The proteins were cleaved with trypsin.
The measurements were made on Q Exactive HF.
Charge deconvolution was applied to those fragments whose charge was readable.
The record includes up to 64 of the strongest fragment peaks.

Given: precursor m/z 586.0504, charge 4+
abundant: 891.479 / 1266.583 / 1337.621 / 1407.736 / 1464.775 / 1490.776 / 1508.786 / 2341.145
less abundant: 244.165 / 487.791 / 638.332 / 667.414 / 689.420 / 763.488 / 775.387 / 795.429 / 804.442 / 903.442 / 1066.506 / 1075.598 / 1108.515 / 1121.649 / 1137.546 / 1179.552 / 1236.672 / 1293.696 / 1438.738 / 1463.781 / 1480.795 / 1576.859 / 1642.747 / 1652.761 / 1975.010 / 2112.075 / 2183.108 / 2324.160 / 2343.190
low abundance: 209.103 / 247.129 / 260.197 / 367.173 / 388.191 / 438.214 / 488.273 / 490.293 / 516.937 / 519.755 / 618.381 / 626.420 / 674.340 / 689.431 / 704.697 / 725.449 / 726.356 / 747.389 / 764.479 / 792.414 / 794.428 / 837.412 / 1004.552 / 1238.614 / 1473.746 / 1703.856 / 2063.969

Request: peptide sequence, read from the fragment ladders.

The precursor's neutral mass is 2340.172 Da, given m/z 586.0504 and charge 4+.

y ladder from the C-terminus, baseline water + proton = 19.018:
y2 260.197: +241.179 = maybe K + L/I; order not shown
y4 490.293: +230.096 = maybe E + T, or M + V; order not shown
y5 618.381: +128.088 = K
y6 689.420: +71.039 = A
y7 804.442: +115.022 = D
y8 891.479: +87.037 = S
y9 1004.552: +113.073 = L/I
y10 1075.598: +71.046 = A
y(n) 1438.738: +363.140 = an unassigned stretch
y(n) 1703.856: +265.118 = maybe H + Q; order not shown
y(n) 1975.010: +271.154 = an unassigned stretch
y(n) 2112.075: +137.065 = H
y(n) 2183.108: +71.033 = A
Gap from the last y ion to MH+: 158.07 = maybe A + S, or G + T; order not shown

b series from the N-terminal end, starting value H+ (1.007):
b(n) 367.173: +366.166 = an unassigned stretch
b(n) 438.214: +71.041 = A
b(n) 638.332: +200.118 = maybe L/I + S, or T + V; order not shown
b(n) 775.387: +137.055 = H
b(n) 903.442: +128.055 = Q
b(n) 1066.506: +163.064 = Y
b(n) 1137.546: +71.040 = A
b(n) 1266.583: +129.037 = E
b(n) 1337.621: +71.038 = A
b(n) 1652.761: +315.140 = maybe E + W; order not shown

Putting the steps together: {158.07}AHA{200.118}HQYAEALSDAK{230.096}{241.179}. This is not a full sequence. I and L are not distinguished.

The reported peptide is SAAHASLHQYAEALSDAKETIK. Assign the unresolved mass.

158.07 = SA (calculated 158.069)
200.118 = SL (calculated 200.116)
230.096 = ET (calculated 230.090)
241.179 = IK (calculated 241.179)
The whole peptide comes to 2340.171 Da, against 2340.172 measured.

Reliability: almost certain
Ion assignments: 260.197 -> y2, 367.173 -> b4, 388.191 -> b8^2, 438.214 -> b5, 490.293 -> y4, 618.381 -> y5, 638.332 -> b7, 689.420 -> y6, 704.697 -> y19^3, 747.389 -> a8, 775.387 -> b8, 804.442 -> y7, 891.479 -> y8, 903.442 -> b9, 1004.552 -> y9, 1066.506 -> b10, 1075.598 -> y10, 1137.546 -> b11, 1266.583 -> b12, 1337.621 -> b13, 1438.738 -> y13, 1652.761 -> b16, 1703.856 -> y15, 1975.010 -> y18, 2063.969 -> b20-H2O, 2112.075 -> y19, 2183.108 -> y20